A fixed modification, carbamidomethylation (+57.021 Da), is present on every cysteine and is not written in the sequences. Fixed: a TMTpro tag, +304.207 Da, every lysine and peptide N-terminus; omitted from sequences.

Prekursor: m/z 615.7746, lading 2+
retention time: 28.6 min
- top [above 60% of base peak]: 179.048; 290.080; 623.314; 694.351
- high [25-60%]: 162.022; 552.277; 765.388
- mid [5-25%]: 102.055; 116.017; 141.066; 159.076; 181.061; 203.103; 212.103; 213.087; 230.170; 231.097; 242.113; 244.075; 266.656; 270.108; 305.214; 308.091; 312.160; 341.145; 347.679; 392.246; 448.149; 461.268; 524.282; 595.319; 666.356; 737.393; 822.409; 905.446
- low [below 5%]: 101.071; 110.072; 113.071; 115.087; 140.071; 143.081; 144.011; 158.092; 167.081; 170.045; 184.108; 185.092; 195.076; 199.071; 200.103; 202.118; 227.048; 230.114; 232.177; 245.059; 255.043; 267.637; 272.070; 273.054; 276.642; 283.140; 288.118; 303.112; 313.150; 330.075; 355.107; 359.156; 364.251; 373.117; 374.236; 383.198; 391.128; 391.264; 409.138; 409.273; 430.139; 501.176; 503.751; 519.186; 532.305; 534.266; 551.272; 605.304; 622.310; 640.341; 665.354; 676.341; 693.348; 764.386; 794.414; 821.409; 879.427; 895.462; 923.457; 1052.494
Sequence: SCAAAGTEC - 0.99
Modifications: only the fixed ones | Formula: C41[13C]7H80N12[15N]2O19S2 | Calculated mass: 1229.5341 Da | Mass error: +0.4 ppm | Backbone bonds with an ion: 8 of 8 | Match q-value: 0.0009 | Organism: Sus scrofa | Measured neutral mass: 1229.535 Da
Peak identities: imm(E) 102.06; internal AA-CO 115.09; internal GT-H2O 141.07; internal AA 143.08; internal GT 159.08; y1 179.05; internal AAG 200.10; internal TE-CO 203.10; internal AGT-H2O 212.10; internal TE-H2O 213.09; internal AGT 230.11; internal TE 231.10; internal GTE-H2O 270.11; internal GTE 288.12; y2-H2O 290.08; internal CAA 303.11; tag ion 305.21; y2 308.09; internal AGTE 359.16; a1 364.25; y3-H2O 391.13; b1 392.25; y3 409.14; y4-H2O 448.15; y5-H2O 519.19; a2 524.28; b2-H2O 534.27; b2 552.28; a3 595.32; b3-H2O 605.30; b3 623.31; a4 666.36; b4-H2O 676.34; b4 694.35; a5 737.39; b5 765.39; a6 794.41; b6 822.41; a7 895.46; b7-H2O 905.45; b7 923.46; b8 1052.49

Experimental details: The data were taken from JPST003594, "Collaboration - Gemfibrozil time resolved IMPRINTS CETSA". This one is from Homo sapiens. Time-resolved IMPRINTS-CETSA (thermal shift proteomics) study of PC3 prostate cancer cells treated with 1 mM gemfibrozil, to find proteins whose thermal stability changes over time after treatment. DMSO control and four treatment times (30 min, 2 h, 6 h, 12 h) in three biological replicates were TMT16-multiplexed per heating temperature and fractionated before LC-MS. Conditions of this sample: strain: PC3; fraction: 18. For digestion, trypsin was used. Fragment spectra were generated by HCD and measured on Q Exactive.